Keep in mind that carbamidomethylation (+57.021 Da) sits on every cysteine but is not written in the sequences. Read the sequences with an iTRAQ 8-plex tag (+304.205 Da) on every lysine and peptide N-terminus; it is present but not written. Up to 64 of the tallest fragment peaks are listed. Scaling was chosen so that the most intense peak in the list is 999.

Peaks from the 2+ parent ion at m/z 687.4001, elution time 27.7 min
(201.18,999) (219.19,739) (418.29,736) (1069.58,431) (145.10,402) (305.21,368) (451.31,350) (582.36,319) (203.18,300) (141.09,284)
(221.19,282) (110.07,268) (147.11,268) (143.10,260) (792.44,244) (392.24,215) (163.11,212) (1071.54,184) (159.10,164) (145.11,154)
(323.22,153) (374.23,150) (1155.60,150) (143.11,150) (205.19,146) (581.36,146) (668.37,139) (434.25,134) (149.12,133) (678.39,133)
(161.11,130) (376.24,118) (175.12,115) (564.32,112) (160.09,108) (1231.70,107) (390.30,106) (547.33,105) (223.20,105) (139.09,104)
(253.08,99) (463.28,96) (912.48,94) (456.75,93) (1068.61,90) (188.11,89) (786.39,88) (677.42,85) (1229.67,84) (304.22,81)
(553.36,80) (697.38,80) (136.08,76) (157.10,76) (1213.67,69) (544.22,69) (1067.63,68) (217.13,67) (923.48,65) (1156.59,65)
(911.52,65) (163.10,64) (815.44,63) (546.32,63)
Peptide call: SATIDMK, probability 99%
Mods: only the fixed ones
Precursor error: +0.8 ppm
Explained intensity: 16%
Cleavages seen: 6 of 6
Order taken from the database: none
What each peak is:
y1 451.31
y2 582.36
b5 792.44
b1 392.24
parent-H2O^2 678.39
b3 564.32
b2 463.28
b4 677.42
y3 697.38
b6 923.48
y5 911.52
b3-H2O 546.32

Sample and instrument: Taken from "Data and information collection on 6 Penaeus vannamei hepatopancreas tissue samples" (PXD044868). Organism of origin: Penaeus vannamei. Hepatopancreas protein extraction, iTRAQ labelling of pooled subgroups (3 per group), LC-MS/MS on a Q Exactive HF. The sample: material: hepatopancreas; treatment: white spot syndrome virus infection; time: 12 h post infection. Cleavage enzyme: trypsin. The peptides were measured on Q Exactive HF.